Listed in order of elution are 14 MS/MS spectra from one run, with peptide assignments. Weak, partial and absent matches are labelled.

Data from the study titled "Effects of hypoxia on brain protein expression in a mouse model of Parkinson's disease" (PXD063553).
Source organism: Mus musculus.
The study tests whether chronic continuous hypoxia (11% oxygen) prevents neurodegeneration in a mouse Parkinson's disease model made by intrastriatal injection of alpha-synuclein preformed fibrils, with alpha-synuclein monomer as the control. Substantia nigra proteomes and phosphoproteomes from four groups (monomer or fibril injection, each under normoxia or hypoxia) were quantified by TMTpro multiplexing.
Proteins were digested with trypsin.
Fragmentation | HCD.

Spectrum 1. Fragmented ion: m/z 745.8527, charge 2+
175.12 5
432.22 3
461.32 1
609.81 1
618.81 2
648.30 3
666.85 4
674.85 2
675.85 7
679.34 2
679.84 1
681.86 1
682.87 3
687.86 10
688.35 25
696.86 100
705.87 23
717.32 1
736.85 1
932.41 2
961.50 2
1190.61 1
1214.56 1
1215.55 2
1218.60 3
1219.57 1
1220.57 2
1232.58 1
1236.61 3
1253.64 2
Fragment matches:
175.12 y1
432.22 y3
648.30 y5
461.32 b1
717.32 y6-H3PO4
932.41 y8-H3PO4
961.50 b6-H3PO4
1218.60 b8-H3PO4
609.81 b8-H3PO4++
696.86 parent-H3PO4++
736.85 parent-H2O++
First choice: (+304.21)-RTNS(+79.97)SEQER (high); alternatively (+304.21)-RT(+79.97)NSSEQER (very low)
These differ only in where the modification sits.
Theoretical neutral mass: 1489.6847 Da
Mass error: +4.1 ppm
Organism: Mus musculus

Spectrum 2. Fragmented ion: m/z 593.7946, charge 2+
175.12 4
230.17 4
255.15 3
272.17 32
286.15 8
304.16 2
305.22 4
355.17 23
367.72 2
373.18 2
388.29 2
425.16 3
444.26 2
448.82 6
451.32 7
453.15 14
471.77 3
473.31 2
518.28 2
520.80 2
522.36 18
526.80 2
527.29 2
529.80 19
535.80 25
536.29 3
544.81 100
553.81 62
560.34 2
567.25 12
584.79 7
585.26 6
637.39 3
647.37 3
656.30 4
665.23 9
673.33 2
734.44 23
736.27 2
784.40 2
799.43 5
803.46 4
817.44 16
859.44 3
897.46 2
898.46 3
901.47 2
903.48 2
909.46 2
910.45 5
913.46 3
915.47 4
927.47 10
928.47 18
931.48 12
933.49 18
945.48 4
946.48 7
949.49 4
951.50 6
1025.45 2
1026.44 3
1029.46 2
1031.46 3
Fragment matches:
451.32 y1
522.36 y2
637.39 y3
734.44 y4
367.72 y4++
286.15 b2
453.15 b3
665.23 b5
736.27 b6
803.46 y5-H3PO4
355.17 b3-H3PO4
567.25 b5-H3PO4
425.16 a3
544.81 parent-H3PO4++
584.79 parent-H2O++
305.22 cleaved tag
First choice: (+42.01)-SRS(+79.97)PDAK(+304.21) (very high)
Theoretical neutral mass: 1185.5716 Da
Mass error: +2.6 ppm
Organism: Mus musculus

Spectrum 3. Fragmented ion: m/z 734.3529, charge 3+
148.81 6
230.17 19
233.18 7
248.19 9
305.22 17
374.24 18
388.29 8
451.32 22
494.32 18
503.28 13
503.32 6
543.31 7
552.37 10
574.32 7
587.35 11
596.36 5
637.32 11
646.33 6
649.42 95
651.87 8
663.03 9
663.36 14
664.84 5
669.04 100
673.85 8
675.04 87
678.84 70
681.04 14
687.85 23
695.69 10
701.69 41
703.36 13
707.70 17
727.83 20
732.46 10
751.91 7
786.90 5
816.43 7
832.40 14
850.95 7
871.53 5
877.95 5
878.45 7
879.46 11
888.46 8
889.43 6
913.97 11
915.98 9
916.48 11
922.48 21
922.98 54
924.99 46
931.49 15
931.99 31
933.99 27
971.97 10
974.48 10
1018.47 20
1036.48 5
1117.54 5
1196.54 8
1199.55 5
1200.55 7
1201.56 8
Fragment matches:
451.32 y1
552.37 y2
649.42 y3
543.31 y6++
732.46 y4-H3PO4
494.32 y6-H3PO4++
587.35 y8-H3PO4++
651.87 y9-H3PO4++
751.91 y11-H3PO4++
816.43 y12-H3PO4++
503.28 b2-H3PO4
574.32 b3-H3PO4
703.36 b4-H3PO4
832.40 b5-H3PO4
889.43 b6-H3PO4
1018.47 b7-H3PO4
1117.54 b8-H3PO4
637.32 b9-H3PO4++
727.83 b10-H3PO4++
701.69 parent-H3PO4+++
305.22 cleaved tag
First choice: (+304.21)-S(+79.97)EAEEGEVRT(+79.97)PTK(+304.21) (very high)
Theoretical neutral mass: 2200.0311 Da
Mass error: +2.6 ppm
Organism: Mus musculus

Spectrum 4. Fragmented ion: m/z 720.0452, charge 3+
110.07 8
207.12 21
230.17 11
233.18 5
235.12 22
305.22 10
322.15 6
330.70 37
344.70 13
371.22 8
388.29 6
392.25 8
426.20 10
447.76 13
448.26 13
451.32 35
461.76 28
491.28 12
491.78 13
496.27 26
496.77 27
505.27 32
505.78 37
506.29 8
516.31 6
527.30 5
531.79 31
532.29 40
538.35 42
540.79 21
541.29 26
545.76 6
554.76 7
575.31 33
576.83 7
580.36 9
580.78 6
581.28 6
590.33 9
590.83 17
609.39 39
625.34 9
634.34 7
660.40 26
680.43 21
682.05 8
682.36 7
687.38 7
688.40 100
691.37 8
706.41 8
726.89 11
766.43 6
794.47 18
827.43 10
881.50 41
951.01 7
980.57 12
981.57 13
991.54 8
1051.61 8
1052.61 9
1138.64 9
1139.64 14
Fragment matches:
451.32 y1
538.35 y2
609.39 y3
680.43 y4
794.47 y5
881.50 y6
980.57 y7
1051.61 y8
1138.64 y9
392.25 b1
506.29 b2
575.31 b3-H3PO4
688.40 b4-H3PO4
461.76 b6-H3PO4++
505.27 b7-H3PO4++
540.79 b8-H3PO4++
580.78 b8-H2O++
590.33 b9-H3PO4++
687.38 parent-H3PO4+++
207.12 internal PH-CO
235.12 internal PH
322.15 internal PHS
110.07 Imm-H
305.22 cleaved tag
505.78 b7-H3PO4++ 13C
541.29 b8-H3PO4++ 13C
581.28 b8-H2O++ 13C
981.57 y7 13C
1052.61 y8 13C
First choice: (+304.21)-SNS(+79.97)LPHSAVSNAASK(+304.21) (very high)
Theoretical neutral mass: 2157.1076 Da
Mass error: +2.8 ppm

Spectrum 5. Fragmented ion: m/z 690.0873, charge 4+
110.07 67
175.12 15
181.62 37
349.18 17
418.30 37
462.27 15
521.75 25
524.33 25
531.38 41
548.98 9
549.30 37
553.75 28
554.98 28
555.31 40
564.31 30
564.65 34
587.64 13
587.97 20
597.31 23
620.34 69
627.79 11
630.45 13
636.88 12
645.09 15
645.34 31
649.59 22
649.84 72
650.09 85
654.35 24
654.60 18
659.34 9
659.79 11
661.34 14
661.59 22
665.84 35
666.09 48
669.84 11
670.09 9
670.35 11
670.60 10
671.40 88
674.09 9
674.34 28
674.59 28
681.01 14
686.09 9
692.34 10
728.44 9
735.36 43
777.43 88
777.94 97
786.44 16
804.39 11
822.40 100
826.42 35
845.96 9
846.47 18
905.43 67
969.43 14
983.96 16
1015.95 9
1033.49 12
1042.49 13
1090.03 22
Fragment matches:
175.12 y1
349.18 y3
462.27 y4
549.30 y5
620.34 y6
735.36 y7
822.40 y8
969.43 y9
553.75 y10++
659.79 y12++
418.30 b1
531.38 b2
630.45 b3
524.33 b7++
636.88 b9++
826.42 b12++
804.39 y8-H2O
905.43 y9-CH4SO
1042.49 y10-CH4SO
521.75 y10-CH4SO++
627.79 y12-CH4SO++
671.40 b10-H3PO4++
777.43 b12-H3PO4++
845.96 b13-H3PO4++
674.09 parent-CH4SO++++
110.07 Imm-H
777.94 b12-H3PO4++ 13C
846.47 b13-H3PO4++ 13C
First choice: (+304.21)-ILVSSSRPQS(+79.97)PDHM(+15.99)SDASISSR (moderate); alternatively (+304.21)-ILVS(+79.97)SSRPQSPDHM(+15.99)SDASISSR (very low); alternatively (+304.21)-ILVSS(+79.97)SRPQSPDHM(+15.99)SDASISSR (very low)
These differ only in where the modification sits.
Organism: Mus musculus

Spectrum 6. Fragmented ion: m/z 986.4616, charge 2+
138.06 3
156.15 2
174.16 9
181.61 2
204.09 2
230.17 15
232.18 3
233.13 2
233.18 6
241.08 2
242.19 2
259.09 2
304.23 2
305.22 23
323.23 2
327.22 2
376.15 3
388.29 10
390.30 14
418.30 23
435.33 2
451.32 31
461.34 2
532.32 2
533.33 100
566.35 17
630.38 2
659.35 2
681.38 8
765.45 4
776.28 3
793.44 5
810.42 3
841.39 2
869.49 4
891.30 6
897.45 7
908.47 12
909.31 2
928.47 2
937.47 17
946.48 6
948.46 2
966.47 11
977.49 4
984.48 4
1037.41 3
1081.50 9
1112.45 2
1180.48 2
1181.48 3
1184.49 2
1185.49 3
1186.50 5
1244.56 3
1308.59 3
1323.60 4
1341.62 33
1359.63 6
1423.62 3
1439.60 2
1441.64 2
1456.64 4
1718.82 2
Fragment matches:
451.32 y1
566.35 y2
681.38 y3
810.42 y4
897.45 y5
1439.60 y9
418.30 b1
533.33 b2
630.38 b3
793.44 b4
908.47 b5
966.47 y6-H3PO4
1081.50 y7-H3PO4
1244.56 y8-H3PO4
1341.62 y9-H3PO4
1456.64 y10-H3PO4
977.49 b6-H3PO4
1308.59 b9-H3PO4
1423.62 b10-H3PO4
390.30 a1
765.45 a4
937.47 parent-H3PO4++
376.15 internal DPY
305.22 cleaved tag
First choice: (+304.21)-LDPYDS(+79.97)SEDDK(+304.21) (very high)
Theoretical neutral mass: 1970.9007 Da
Mass error: +4.0 ppm
Organism: Mus musculus

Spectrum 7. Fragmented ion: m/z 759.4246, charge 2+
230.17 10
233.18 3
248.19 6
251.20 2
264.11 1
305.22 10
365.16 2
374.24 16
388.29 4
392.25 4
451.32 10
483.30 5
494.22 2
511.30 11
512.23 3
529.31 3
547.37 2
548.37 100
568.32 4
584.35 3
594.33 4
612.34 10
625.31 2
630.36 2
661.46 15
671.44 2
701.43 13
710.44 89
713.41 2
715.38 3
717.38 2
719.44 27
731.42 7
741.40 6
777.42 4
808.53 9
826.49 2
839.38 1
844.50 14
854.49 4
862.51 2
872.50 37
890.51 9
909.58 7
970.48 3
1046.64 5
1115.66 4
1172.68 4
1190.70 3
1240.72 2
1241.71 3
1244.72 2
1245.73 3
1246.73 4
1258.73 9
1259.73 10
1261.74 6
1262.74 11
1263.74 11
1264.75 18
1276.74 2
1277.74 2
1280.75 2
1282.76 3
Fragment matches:
451.32 y1
548.37 y2
661.46 y3
808.53 y4
909.58 y5
1046.64 y6
970.48 b5
511.30 b2-H3PO4
612.34 b3-H3PO4
839.38 b4-H2O
872.50 b5-H3PO4
710.44 parent-H3PO4++
305.22 cleaved tag
First choice: (+304.21)-S(+79.97)HTFLPK(+304.21) (high)
Theoretical neutral mass: 1516.8300 Da
Mass error: +3.1 ppm
Organism: Mus musculus

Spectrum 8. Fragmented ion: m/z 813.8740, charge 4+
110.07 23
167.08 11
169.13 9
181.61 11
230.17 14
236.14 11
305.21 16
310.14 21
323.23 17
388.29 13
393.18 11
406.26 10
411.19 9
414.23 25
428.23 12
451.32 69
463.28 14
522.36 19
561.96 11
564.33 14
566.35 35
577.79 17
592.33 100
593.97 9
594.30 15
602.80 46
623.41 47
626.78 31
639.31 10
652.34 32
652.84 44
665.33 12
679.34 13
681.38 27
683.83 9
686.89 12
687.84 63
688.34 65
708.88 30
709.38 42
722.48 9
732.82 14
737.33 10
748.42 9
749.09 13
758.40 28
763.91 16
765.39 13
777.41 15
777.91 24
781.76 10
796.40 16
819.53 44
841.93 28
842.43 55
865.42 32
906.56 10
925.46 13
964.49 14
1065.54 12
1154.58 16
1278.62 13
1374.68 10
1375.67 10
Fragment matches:
451.32 y1
566.35 y2
681.38 y3
796.40 y4
406.26 b1
463.28 b2
592.33 b3
865.42 y5-H3PO4
964.49 y6-H3PO4
1065.54 y7-H3PO4
639.31 y9-H3PO4++
1374.68 y10-H3PO4
687.84 y10-H3PO4++
758.40 b5-H3PO4
602.80 b9-H3PO4++
652.34 b10-H3PO4++
708.88 b11-H3PO4++
777.41 b12-H3PO4++
841.93 b13-H3PO4++
564.33 a3
310.14 internal PPD
411.19 internal PPDT
110.07 Imm-H
305.21 cleaved tag
652.84 b10-H3PO4++ 13C
688.34 y10-H3PO4++ 13C
709.38 b11-H3PO4++ 13C
777.91 b12-H3PO4++ 13C
842.43 b13-H3PO4++ 13C
1375.67 y10-H3PO4 13C
First choice: (+304.21)-TGEPS(+79.97)PPHDVLHEPPDTVS(+79.97)DDDK(+304.21) (very high)
Theoretical neutral mass: 3251.4558 Da
Mass error: +3.4 ppm
Organism: Mus musculus

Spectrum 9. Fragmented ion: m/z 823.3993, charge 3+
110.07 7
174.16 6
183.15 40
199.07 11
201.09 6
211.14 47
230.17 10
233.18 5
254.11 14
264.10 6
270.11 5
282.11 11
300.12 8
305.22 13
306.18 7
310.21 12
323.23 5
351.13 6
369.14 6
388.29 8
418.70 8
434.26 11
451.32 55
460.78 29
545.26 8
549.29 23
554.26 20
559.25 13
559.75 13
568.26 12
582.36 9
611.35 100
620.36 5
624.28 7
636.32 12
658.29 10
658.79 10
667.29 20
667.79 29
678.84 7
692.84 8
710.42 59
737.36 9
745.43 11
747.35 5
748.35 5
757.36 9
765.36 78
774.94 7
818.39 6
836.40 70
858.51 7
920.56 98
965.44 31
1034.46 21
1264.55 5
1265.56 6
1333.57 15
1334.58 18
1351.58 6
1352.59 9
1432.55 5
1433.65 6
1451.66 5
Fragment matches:
451.32 y1
611.35 y2
306.18 y2++
710.42 y3
920.56 y5
460.78 y5++
434.26 b1
549.29 b2
636.32 b3
765.36 b4
836.40 b5
965.44 b6
747.35 b4-H2O
818.39 b5-H2O
1034.46 b7-H3PO4
1264.55 b9-H3PO4
1351.58 b10-H3PO4
737.36 a4
183.15 internal PL-CO
201.09 internal EA
211.14 internal PL
310.21 internal VPL
305.22 cleaved tag
1265.56 b9-H3PO4 13C
1352.59 b10-H3PO4 13C
First choice: (+304.21)-EDSEAES(+79.97)TESVPLVC(+57.02)K(+304.21) (moderate); alternatively (+304.21)-EDSEAEST(+79.97)ESVPLVC(+57.02)K(+304.21) (very low)
These differ only in where the modification sits.
Organism: Mus musculus

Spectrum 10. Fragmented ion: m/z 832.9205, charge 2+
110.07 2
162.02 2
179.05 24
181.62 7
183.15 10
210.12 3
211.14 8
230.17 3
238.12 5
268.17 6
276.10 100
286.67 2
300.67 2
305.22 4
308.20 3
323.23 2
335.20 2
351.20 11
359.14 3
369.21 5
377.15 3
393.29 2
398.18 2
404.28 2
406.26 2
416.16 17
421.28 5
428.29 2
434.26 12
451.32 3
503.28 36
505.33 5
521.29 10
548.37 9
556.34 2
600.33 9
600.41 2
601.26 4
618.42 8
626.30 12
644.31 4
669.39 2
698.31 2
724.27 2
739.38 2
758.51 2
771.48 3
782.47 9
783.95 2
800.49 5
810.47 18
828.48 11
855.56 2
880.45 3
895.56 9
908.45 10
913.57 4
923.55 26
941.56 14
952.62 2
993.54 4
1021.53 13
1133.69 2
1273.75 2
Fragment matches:
179.05 y1
276.10 y2
377.15 y3
644.31 y6
434.26 b1
601.26 b2
698.31 b3
908.45 b5
1021.53 b6
359.14 y3-H2O
416.16 y4-H2O
626.30 y6-H2O
739.38 y7-H2O
503.28 b2-H3PO4
600.33 b3-H3PO4
810.47 b5-H3PO4
923.55 b6-H3PO4
1133.69 b8-H3PO4
406.26 a1
880.45 a5
993.54 a6
183.15 internal PL-CO
211.14 internal PL
268.17 internal PLG
308.20 internal PPL
369.21 internal PLGT
421.28 internal PPLL
305.22 cleaved tag
First choice: (+304.21)-ES(+79.97)PPLLPLGTPC(+57.02) (very high)
Theoretical neutral mass: 1663.8217 Da
Mass error: +2.8 ppm
Organism: Mus musculus

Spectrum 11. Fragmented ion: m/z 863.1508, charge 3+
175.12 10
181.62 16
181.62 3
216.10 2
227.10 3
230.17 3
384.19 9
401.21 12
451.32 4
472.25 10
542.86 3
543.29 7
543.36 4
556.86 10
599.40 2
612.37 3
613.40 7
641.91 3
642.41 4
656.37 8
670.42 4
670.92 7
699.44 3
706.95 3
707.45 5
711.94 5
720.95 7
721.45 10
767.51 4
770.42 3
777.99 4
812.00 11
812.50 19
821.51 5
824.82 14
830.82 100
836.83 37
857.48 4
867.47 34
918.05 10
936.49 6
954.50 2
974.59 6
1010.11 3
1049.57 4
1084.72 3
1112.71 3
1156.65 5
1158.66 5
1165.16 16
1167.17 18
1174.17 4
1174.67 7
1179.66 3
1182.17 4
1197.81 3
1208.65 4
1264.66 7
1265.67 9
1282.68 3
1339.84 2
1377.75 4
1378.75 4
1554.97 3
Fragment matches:
175.12 y1
401.21 y3
472.25 y4
543.29 y5
656.37 y6
770.42 y7
867.47 y8
1112.71 b7
556.86 b7++
613.40 b8++
641.91 b9++
1339.84 b10
670.42 b10++
720.95 b11++
384.19 y3-NH3
936.49 y9-H3PO4
1049.57 y10-H3PO4
1264.66 y13-H3PO4
1377.75 y14-H3PO4
767.51 b4-NH3
711.94 b11-H2O++
812.00 b13-H3PO4++
1084.72 a7
857.48 parent-NH3+++
216.10 internal GGT
642.41 b9++ 13C
670.92 b10++ 13C
721.45 b11++ 13C
812.50 b13-H3PO4++ 13C
1265.67 y13-H3PO4 13C
1378.75 y14-H3PO4 13C
First choice: (+304.21)-LRPLLSQLGGTLS(+79.97)PNLAAPER (high)
Theoretical neutral mass: 2586.4219 Da
Mass error: +3.3 ppm
Organism: Mus musculus

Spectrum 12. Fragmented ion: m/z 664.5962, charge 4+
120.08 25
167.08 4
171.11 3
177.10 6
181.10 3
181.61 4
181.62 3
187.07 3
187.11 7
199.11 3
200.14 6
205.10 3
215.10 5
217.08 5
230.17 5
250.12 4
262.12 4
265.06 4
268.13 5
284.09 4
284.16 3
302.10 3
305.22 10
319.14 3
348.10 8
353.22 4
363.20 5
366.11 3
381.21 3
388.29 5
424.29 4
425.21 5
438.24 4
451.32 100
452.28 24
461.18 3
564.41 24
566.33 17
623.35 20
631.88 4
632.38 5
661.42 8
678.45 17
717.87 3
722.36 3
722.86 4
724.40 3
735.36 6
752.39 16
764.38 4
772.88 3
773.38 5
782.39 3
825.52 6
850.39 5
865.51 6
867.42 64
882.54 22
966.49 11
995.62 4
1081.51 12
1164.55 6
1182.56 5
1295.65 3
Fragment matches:
451.32 y1
564.41 y2
678.45 y3
825.52 y4
882.54 y5
995.62 y6
452.28 b1
566.33 b2
623.35 b3
752.39 b4
867.42 b5
966.49 b6
1081.51 b7
1182.56 b8
1295.65 b9
661.42 y3-NH3
865.51 y5-NH3
631.88 y9-H3PO4++
735.36 b4-NH3
850.39 b5-NH3
1164.55 b8-H2O
424.29 a1
724.40 a4
171.11 internal LG
177.10 internal GF-CO
181.10 internal PT-H2O
187.07 internal GE
187.11 internal DV-CO
199.11 internal PT
205.10 internal GF
215.10 internal DV
217.08 internal DT
262.12 internal FN
265.06 internal S(+79.97)P
284.09 internal GED-H2O
302.10 internal GED
319.14 internal GFN
348.10 internal S(+79.97)PT-H2O
366.11 internal S(+79.97)PT
120.08 Imm-F
305.22 cleaved tag
632.38 y9-H3PO4++ 13C
First choice: (+304.21)-FNGEDVDTIS(+79.97)PTLGFNIK(+304.21) (high)
Theoretical neutral mass: 2654.3490 Da
Mass error: +2.5 ppm
Organism: Mus musculus

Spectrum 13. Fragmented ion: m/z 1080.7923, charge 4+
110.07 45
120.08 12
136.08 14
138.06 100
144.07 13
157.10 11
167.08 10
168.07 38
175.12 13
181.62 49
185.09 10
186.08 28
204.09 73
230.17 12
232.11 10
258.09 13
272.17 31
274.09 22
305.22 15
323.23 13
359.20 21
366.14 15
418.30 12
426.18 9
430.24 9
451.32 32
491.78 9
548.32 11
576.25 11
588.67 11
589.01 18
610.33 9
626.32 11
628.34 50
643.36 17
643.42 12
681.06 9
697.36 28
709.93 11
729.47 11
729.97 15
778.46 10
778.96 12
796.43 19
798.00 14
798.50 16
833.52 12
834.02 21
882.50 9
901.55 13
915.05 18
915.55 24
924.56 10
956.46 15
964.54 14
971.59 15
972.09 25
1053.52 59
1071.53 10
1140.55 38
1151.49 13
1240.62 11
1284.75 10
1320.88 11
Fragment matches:
175.12 y1
272.17 y2
359.20 y3
430.24 y4
628.34 y6
1151.49 y10
576.25 y10++
491.78 b5++
548.32 b6++
709.93 b9++
778.46 b10++
882.50 b12++
588.67 b12+++
610.33 y6-H2O
697.36 y7-H3PO4
796.43 y8-H3PO4
956.46 y9-H3PO4
1053.52 y10-H3PO4
1140.55 y11-H3PO4
643.42 b3-H3PO4
964.54 b5-H2O
1320.88 b9-H3PO4
729.47 b10-H3PO4++
798.00 b11-H3PO4++
833.52 b12-H3PO4++
915.05 b13-H3PO4++
971.59 b14-H3PO4++
157.10 internal GV
167.08 internal PS-H2O
185.09 internal PS
258.09 internal PC(+57.02)
110.07 Imm-H
136.08 Imm-Y
305.22 cleaved tag
589.01 b12+++ 13C
729.97 b10-H3PO4++ 13C
778.96 b10++ 13C
798.50 b11-H3PO4++ 13C
834.02 b12-H3PO4++ 13C
915.55 b13-H3PO4++ 13C
972.09 b14-H3PO4++ 13C
First choice: (+304.21)-RLS(+79.97)LQLPILHHAYLPSIGGVDASC(+57.02)VSPC(+57.02)VS(+79.97)PTASPR (very high)
Theoretical neutral mass: 4319.1322 Da
Mass error: +1.8 ppm
Organism: Mus musculus

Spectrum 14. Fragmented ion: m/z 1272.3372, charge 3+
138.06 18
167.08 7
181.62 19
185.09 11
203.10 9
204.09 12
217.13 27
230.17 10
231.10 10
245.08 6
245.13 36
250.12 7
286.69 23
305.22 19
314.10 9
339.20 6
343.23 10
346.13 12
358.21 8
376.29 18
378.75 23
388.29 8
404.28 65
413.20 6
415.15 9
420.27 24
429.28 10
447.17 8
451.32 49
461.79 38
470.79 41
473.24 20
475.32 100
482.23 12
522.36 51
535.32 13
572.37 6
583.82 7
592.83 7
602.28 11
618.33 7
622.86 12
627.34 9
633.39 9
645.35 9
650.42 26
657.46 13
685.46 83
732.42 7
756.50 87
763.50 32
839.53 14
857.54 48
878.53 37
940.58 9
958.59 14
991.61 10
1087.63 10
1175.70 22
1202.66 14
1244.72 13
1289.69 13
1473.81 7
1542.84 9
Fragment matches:
451.32 y1
522.36 y2
650.42 y3
763.50 y4
878.53 y5
991.61 y6
1175.70 y8
404.28 b1
475.32 b2
572.37 b3
685.46 b4
756.50 b5
857.54 b6
958.59 b7
1087.63 b8
1202.66 b9
1289.69 b10
1473.81 b12
633.39 y3-NH3
1244.72 y9-H3PO4
622.86 y9-H3PO4++
839.53 b6-H2O
940.58 b7-H2O
1542.84 b13-H2O
376.29 a1
657.46 a4
167.08 internal PS-H2O
185.09 internal PS
203.10 internal TT
217.13 internal PF-CO
231.10 internal TE
245.08 internal ED
245.13 internal PF
346.13 internal TED
358.21 internal IPF
413.20 internal PSID
447.17 internal TTED
473.24 internal PFID
602.28 internal PFIDE
305.22 cleaved tag
First choice: (+304.21)-VAPLATTEDSLASIPFIDEPTS(+79.97)PSIDLQAK(+304.21) (very high)
Theoretical neutral mass: 3813.9826 Da
Mass error: +1.9 ppm
Organism: Mus musculus